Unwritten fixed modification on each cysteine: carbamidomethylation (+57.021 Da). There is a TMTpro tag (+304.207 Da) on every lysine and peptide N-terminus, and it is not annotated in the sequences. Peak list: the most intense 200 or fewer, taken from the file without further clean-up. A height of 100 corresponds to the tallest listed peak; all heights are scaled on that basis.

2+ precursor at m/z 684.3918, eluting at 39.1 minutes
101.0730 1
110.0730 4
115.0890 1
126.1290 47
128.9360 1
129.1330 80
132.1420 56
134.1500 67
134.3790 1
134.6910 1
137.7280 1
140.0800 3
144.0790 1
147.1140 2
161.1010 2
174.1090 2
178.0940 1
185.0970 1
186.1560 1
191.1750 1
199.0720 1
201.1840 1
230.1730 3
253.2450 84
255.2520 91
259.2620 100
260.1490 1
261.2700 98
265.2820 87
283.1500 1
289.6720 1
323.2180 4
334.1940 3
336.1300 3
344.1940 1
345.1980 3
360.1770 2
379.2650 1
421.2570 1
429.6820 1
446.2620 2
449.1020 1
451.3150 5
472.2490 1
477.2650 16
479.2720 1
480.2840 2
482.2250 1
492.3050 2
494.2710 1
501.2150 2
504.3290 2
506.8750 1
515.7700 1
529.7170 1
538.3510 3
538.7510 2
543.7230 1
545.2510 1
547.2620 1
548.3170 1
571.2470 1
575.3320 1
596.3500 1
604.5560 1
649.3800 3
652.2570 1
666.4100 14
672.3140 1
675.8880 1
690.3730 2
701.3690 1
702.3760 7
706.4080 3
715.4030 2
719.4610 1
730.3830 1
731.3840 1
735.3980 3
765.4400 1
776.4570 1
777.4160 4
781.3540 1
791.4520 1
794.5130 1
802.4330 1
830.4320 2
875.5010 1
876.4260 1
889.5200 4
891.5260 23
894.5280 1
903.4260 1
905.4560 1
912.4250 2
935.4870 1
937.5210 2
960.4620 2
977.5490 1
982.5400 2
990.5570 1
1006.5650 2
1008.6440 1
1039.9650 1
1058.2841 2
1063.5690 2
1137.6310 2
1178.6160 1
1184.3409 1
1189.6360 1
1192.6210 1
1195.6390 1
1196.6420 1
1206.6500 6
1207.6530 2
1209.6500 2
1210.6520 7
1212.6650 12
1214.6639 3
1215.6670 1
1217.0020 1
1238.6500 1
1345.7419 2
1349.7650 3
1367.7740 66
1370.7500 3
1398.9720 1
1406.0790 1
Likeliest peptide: GDPQQSK
Conf.: tentative, 45%
Peak identities:
126.1290  tag reporter
129.1330  tag reporter
132.1420  tag reporter
134.1500  tag reporter
446.2620  y(5)(2+)
451.3150  y(1)
477.2650  b(2)
538.3510  y(2)
649.3800  y(3)-NH3
666.4100  y(3)
675.8880  precursor-NH3(2+)
702.3760  b(4)
776.4570  y(4)-H2O
802.4330  a(5)
830.4320  b(5)
891.5260  y(5)
1006.5650  y(6)
1367.7740  precursor

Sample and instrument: Material from Cricetulus griseus was analysed. Sample conditions: run type: fraction series; strain: CHO-K1 GS; material: cells; extract: tryptic peptides, high pH reversed-phase fraction; fraction: fraction 2. Digestion was done with trypsin. Data were collected on timsTOF Pro.